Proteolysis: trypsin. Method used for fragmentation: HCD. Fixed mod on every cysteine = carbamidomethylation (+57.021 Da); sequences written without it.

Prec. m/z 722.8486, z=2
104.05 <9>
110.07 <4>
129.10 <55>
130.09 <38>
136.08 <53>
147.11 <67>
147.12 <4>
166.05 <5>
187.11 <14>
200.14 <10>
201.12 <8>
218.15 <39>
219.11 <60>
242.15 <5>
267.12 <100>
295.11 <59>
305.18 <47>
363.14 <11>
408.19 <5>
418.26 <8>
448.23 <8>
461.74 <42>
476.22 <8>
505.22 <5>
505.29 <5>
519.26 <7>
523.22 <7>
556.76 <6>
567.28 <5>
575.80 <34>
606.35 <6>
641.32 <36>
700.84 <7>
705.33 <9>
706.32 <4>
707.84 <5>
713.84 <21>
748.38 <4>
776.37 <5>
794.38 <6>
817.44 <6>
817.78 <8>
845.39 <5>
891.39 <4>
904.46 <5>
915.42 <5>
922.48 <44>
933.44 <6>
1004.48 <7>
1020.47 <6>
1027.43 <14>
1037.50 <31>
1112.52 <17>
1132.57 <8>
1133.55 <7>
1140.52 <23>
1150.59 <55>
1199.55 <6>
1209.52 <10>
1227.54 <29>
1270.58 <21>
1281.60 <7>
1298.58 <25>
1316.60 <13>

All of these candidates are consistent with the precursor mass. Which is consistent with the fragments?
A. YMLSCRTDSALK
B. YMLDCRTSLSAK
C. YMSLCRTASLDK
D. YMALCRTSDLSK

B, namely YMLDCRTSLSAK. Matching the b and y ions to the spectrum gives 11 for A, 20 for B, 6 for C and 6 for D.

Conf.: almost certain, 99%
Assignments: 267.12 [a2] | 147.11 [y1] | 295.11 [b2] | 129.10 [y1-H2O] | 1150.59 [y10] | 136.08 [Y immonium] | 305.18 [y3] | 922.48 [y8] | 461.74 [y8^2] | 218.15 [y2] | 130.09 [y1-NH3] | 641.32 [y11^2] | 575.80 [y10^2] | 1037.50 [y9] | 1227.54 [b10] | 1298.58 [b11] | 1140.52 [b9] | 1270.58 [a11] | 713.84 [prec-H2O^2] | 1112.52 [a9] | 1027.43 [b8] | 200.14 [y2-H2O] | 104.05 [M immonium] | 1132.57 [y10-H2O] | 201.12 [y2-NH3] | 418.26 [y4] | 523.22 [b4] | 1133.55 [y10-NH3] | 519.26 [y9^2] | 1199.55 [a10] | 606.35 [y6] | 1020.47 [y9-NH3] | 505.29 [y5] | 567.28 [y10-NH3^2] | 904.46 [y8-H2O] | 408.19 [b3]